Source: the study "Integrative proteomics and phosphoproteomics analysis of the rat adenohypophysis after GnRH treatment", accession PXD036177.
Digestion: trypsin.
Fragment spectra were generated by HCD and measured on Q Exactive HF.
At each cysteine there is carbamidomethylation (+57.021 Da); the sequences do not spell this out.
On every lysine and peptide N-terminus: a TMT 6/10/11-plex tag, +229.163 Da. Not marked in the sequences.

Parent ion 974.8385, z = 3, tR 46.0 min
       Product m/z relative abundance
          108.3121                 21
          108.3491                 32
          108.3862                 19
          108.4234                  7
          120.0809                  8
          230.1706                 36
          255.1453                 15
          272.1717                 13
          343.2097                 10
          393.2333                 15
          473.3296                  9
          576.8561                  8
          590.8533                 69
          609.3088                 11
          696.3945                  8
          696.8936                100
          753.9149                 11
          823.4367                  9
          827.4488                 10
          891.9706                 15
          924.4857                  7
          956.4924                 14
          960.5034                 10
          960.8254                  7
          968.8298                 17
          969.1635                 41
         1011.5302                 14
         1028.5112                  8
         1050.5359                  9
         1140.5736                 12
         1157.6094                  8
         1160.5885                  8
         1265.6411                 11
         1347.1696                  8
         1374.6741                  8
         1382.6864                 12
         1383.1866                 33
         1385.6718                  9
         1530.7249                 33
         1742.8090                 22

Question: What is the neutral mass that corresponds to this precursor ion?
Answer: Neutral mass: 2921.494 Da; formula: (m/z − 1.00728) × 3.

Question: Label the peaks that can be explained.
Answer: 696.8936 b8^2, 590.8533 b6^2, 969.1635 prec-NH3^3, 230.1706 tag ion, 1530.7249 y13, 1742.8090 y15, 968.8298 prec-H2O^3, 255.1453 y2-NH3, 393.2333 b1, 891.9706 b11^2, 1011.5302 y9, 956.4924 b12^2, 272.1717 y2, 1140.5736 y10, 1265.6411 y20^2, 753.9149 b9^2, 609.3088 b3, 343.2097 y3, 827.4488 b10^2, 1050.5359 y16^2, 823.4367 b5, 120.0809 imm. F, 1028.5112 b14^2, 1157.6094 y18^2, 924.4857 y8

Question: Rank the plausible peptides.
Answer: YSETLKPDNFEESGYTFIAPR
Posterior probability: 0.99
Next best: none